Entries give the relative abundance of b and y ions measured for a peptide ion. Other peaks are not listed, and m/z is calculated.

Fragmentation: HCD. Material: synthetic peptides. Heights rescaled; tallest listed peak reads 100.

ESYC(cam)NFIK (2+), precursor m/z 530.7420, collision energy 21
<pre>
  147.113 / 100 y1
  217.082 / 13 b2
  260.197 / 33 y2
  341.173 / 16 y5^2
  407.265 / 37 y3
  422.705 / 58 y6^2
  466.221 / 5 y7^2
  521.308 / 71 y4
  681.339 / 89 y5
  844.402 / 32 y6
  914.371 / 5 b7
  931.434 / 13 y7
</pre>

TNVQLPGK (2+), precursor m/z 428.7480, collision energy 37
<pre>
  147.113 / 22 y1
  204.134 / 29 y2
  216.098 / 32 b2
  301.187 / 100 y3
  315.166 / 12 b3
  414.271 / 17 y4
  542.330 / 3 y5
  641.398 / 4 y6
</pre>

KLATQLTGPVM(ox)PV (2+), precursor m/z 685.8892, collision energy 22
<pre>
  215.139 / 100 y2
  242.186 / 1 b2
  313.223 / 1 b3
  362.174 / 13 y3
  414.271 / 1 b4
  455.771 / 1 b9^2
  461.243 / 1 y4
  505.306 / 4 b10^2
  542.330 / 2 b5
  558.296 / 2 y5
  578.823 / 20 b11^2
  615.317 / 5 y6
  627.350 / 1 b12^2
  655.414 / 4 b6
  716.365 / 4 y7
  756.461 / 5 b7
  813.483 / 3 b8
  829.449 / 1 y8
  910.536 / 1 b9
  957.507 / 1 y9
  1009.604 / 9 b10
  1058.555 / 1 y10
  1129.592 / 1 y11
  1156.639 / 47 b11
</pre>

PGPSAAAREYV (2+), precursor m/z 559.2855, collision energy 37
<pre>
  118.086 / 4 y1
  155.081 / 36 b2
  252.134 / 1 b3
  281.150 / 4 y2
  339.166 / 3 b4
  354.687 / 2 y6^2
  354.693 / 2 b8^2
  410.203 / 4 b5
  419.214 / 2 b9^2
  481.241 / 1 b6
  482.248 / 18 y9^2
  500.746 / 1 b10^2
  510.759 / 1 y10^2
  566.293 / 6 y4
  637.330 / 24 y5
  708.367 / 52 y6
  708.379 / 52 b8
  779.405 / 60 y7
  837.421 / 2 b9
  866.437 / 100 y8
  963.489 / 34 y9
  1020.511 / 92 y10
</pre>

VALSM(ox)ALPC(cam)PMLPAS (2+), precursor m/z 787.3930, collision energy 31
<pre>
  274.140 / 100 y3
  387.224 / 10 y4
  518.264 / 4 y5
  589.301 / 14 b6
  615.317 / 8 y6
  702.385 / 21 b7
  872.400 / 8 y8
  959.469 / 17 b9
  1187.562 / 9 b11
  1300.646 / 6 b12
</pre>

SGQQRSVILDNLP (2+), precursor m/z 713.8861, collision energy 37
<pre>
  116.071 / 77 y1
  145.061 / 3 b2
  229.155 / 11 y2
  372.193 / 14 b7^2
  428.735 / 12 b8^2
  485.277 / 4 b9^2
  542.791 / 7 b10^2
  557.279 / 9 b5
  644.311 / 11 b6
  656.354 / 17 b12^2
  743.379 / 75 b7
  856.464 / 100 b8
  969.548 / 23 b9
  1084.575 / 90 b10
  1198.617 / 76 b11
  1311.702 / 7 b12
</pre>

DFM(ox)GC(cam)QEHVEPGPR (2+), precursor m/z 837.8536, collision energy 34
<pre>
  175.119 / 7 y1
  263.103 / 10 b2
  272.172 / 4 y2
  329.193 / 4 y3
  396.212 / 3 y7^2
  410.138 / 5 b3
  426.246 / 100 y4
  467.159 / 1 b4
  555.289 / 23 y5
  604.777 / 3 y10^2
  627.190 / 2 b5
  633.288 / 7 y11^2
  654.357 / 17 y6
  706.806 / 4 y12^2
  791.416 / 29 y7
  884.291 / 2 b7
  920.458 / 17 y8
  1021.350 / 5 b8
  1048.517 / 12 y9
  1120.419 / 1 b9
  1208.548 / 6 y10
  1249.461 / 2 b10
  1265.569 / 17 y11
</pre>